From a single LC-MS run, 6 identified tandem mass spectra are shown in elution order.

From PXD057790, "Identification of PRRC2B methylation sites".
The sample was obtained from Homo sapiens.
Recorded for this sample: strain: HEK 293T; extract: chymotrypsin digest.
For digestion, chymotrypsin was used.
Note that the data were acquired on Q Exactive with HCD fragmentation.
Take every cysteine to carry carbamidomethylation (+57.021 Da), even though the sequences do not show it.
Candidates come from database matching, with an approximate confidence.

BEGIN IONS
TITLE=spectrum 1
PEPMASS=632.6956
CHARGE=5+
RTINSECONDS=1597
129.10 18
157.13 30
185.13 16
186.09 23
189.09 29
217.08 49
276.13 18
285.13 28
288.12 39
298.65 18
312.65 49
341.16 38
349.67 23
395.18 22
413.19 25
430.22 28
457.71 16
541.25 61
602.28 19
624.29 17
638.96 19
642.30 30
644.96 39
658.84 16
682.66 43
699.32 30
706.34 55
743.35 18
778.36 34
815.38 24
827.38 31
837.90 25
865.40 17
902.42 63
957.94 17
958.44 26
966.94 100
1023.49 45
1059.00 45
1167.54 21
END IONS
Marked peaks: y11++ = 658.84, y14++ +END = 837.90, y15++ +E = 902.42, y16++ +E = 966.94, y16+++ = 644.96, y17++ +L = 1023.49, y17+++ = 682.66, y18++ +A = 1059.00, y18+++ = 706.34, y20+++ +SE = 778.36, b2 +HF = 285.13, b3 +Q = 413.19, b4 +Q = 541.25, b5 +T = 642.30, b6 +G = 699.32, b7 +Q = 827.38, b8++ +S = 457.71, y2-H2O = 276.13, y16-H2O++ = 957.94, y16-NH3++ = 958.44, b3-H2O = 395.18, b5-H2O = 624.29, b5-H2O++ = 312.65, b6-H2O++ = 341.16, int AL-CO = 157.13, int AL = 185.13, int GQ = 186.09, int TS = 189.09, int SE = 217.08, int SEA = 288.12
Leading candidate: HFQQTGQSEALEEENDETSRRKAGHQF (high, 99%)
Monoisotopic mass: 3158.4402 Da; Precursor error: +0.5 ppm; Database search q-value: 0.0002; Taxon: Homo sapiens; Neutral mass: 3158.442 Da; Residues the ladder does not order: H1-F2, E14-D16, E17-F27

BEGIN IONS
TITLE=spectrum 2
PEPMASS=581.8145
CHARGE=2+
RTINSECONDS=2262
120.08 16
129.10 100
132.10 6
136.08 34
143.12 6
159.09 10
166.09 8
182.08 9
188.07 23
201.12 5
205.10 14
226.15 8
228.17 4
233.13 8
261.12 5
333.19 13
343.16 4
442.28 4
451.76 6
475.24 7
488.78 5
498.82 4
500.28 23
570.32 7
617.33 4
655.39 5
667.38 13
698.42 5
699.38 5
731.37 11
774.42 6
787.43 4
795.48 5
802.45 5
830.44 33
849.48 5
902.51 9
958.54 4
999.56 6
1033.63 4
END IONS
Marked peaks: y1 +W = 205.10, y2 +K = 333.19, y6 = 774.42, y7 +K = 902.51, y7++ = 451.76, y8 +P = 999.56, y8++ = 500.28, b2 +YP = 261.12, b5 +KDI = 617.33, b6 +N = 731.37, b7 +V = 830.44, b8 +K = 958.54, a2 = 233.13, a7 = 802.45, int PK = 226.15, int VK = 228.17, int DIN = 343.16, int PKDINV = 667.38, imm(Y) = 136.08, imm(W) = 159.09
Leading candidate: YPKDINVKW (high, 99%)
Monoisotopic mass: 1161.6182 Da; Precursor error: -3.3 ppm; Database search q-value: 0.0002; Neutral mass: 1161.614 Da; Residues the ladder does not order: D4-I5

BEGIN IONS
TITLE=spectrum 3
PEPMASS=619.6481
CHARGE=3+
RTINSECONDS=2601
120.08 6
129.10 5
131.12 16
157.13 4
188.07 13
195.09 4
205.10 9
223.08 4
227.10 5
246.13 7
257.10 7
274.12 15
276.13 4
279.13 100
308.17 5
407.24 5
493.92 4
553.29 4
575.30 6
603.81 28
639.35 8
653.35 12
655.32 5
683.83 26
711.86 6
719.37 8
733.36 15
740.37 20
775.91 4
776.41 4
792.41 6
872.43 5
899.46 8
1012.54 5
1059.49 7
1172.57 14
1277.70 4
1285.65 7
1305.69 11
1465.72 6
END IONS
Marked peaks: y2 +PY = 279.13, y15++ = 792.41, y16++ +C = 872.43, b2 +IC = 274.12, b11 = 1172.57, b12 +I = 1285.65, b13++ +H = 711.86, b14++ +G = 740.37, a2 = 246.13, int HG = 195.09, int IHG = 308.17, int IHGV = 407.24
Leading candidate: ICTDVAARGIDIHGVPY (fairly high, 90%)
Monoisotopic mass: 1855.9251 Da; Precursor error: -1.4 ppm; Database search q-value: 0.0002; Taxon: Homo sapiens; Neutral mass: 1855.922 Da; Residues the ladder does not order: T3-D11, P16-Y17

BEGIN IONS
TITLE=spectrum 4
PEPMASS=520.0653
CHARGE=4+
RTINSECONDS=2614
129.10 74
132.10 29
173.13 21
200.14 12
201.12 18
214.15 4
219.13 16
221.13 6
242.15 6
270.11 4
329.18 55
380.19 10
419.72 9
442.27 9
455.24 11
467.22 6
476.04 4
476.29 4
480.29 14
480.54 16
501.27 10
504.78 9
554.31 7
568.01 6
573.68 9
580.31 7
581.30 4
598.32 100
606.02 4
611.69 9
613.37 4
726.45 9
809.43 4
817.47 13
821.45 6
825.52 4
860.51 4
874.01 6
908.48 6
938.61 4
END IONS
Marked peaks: y1 +L = 132.10, b2 +AK = 200.14, b8++ = 419.72, b9++ +A = 455.24, b10++ +V = 504.78, b11++ +V = 554.31, b17+++ = 611.69
Leading candidate: AKGTEITHAVVIKKLNEIL (fairly high, 90%)
Monoisotopic mass: 2076.2307 Da; Precursor error: +0.7 ppm; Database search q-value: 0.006; Neutral mass: 2076.232 Da; Residues the ladder does not order: A1-K2, G3-H8, I12-E17

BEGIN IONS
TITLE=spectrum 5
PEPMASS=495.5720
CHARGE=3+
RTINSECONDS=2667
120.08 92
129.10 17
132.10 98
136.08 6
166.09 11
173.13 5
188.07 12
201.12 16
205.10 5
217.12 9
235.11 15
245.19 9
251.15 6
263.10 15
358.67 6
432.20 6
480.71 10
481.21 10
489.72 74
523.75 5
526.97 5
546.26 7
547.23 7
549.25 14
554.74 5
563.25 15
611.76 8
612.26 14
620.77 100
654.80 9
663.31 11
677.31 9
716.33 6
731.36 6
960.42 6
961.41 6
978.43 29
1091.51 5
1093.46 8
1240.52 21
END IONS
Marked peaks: y1 +L = 132.10, y2 +L = 245.19, b2 +FD = 263.10, b7++ = 432.20, b8 +D = 978.43, b8++ = 489.72, b9++ +F = 563.25, b10 +D = 1240.52, b10++ = 620.77, b11++ +L = 677.31, b8-H2O = 960.42, b8-NH3 = 961.41, b8-H2O++ = 480.71, b8-NH3++ = 481.21, b9-NH3++ = 554.74, b10-H2O++ = 611.76, b10-NH3++ = 612.26, a2 = 235.11, imm(F) = 120.08
Leading candidate: FDKRDNSDFDLL (high, 99%)
Monoisotopic mass: 1483.6943 Da; Precursor error: -0.1 ppm; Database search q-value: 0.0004; Taxon: Homo sapiens; Neutral mass: 1483.694 Da; Residues the ladder does not order: F1-D2, K3-S7

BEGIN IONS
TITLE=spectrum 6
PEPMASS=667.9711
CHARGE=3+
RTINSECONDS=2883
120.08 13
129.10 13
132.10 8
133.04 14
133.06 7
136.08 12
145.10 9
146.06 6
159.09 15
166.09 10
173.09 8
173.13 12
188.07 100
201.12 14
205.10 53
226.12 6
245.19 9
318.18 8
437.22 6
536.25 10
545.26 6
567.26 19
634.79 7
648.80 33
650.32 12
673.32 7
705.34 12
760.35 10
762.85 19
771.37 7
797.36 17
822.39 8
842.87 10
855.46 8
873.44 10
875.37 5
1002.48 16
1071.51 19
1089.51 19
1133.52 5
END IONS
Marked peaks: y1 +W = 205.10, y2 +L = 318.18, b2 +TA = 173.09, b6 = 650.32, b10 = 1133.52, b10++ = 567.26, b11++ +Y = 648.80, b12++ +L = 705.34, b13++ +D = 762.85, b14++ +C = 842.87, a2 = 145.10, int PQEEYL = 760.35, imm(C(cam)) = 133.04, imm(Y) = 136.08, imm(W) = 159.09
Leading candidate: TADKPHPQEEYLDCLW (high, 99%)
Monoisotopic mass: 2000.8938 Da; Precursor error: -1.2 ppm; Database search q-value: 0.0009; Taxon: Homo sapiens; Neutral mass: 2000.891 Da; Residues the ladder does not order: T1-A2, D3-H6, P7-E10